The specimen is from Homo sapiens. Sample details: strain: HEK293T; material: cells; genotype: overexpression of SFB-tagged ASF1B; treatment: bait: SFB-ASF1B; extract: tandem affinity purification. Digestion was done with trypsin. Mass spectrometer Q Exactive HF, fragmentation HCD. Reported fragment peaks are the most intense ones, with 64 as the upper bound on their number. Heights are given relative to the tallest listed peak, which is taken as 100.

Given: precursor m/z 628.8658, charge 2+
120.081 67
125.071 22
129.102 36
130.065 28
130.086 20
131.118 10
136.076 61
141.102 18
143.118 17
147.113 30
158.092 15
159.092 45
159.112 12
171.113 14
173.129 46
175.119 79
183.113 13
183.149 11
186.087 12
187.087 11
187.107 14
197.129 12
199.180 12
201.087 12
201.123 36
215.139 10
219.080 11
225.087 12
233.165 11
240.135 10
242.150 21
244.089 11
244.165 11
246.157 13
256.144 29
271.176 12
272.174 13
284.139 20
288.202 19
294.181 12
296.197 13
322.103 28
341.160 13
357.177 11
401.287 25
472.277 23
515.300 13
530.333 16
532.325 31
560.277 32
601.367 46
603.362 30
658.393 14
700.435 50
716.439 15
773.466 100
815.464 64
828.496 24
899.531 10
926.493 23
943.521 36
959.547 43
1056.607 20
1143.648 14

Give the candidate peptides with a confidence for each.
LSLQDVAELIR (confidence 0.99)

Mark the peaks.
[(175.119, "y_1"), (815.464, "y_7"), (700.435, "y_6"), (173.129, "a_2"), (601.367, "y_5"), (943.521, "y_8"), (201.123, "b_2"), (401.287, "y_3"), (926.493, "y_8-NH3"), (1056.607, "y_9"), (288.202, "y_2"), (530.333, "y_4"), (158.092, "y_1-NH3"), (296.197, "b_3-H2O"), (183.113, "b_2-H2O"), (271.176, "y_2-NH3"), (357.177, "int. LQD")]

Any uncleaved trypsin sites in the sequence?
Missed sites: 0.

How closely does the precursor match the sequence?
Theory gives m/z 628.8641; the error is then +2.7 ppm.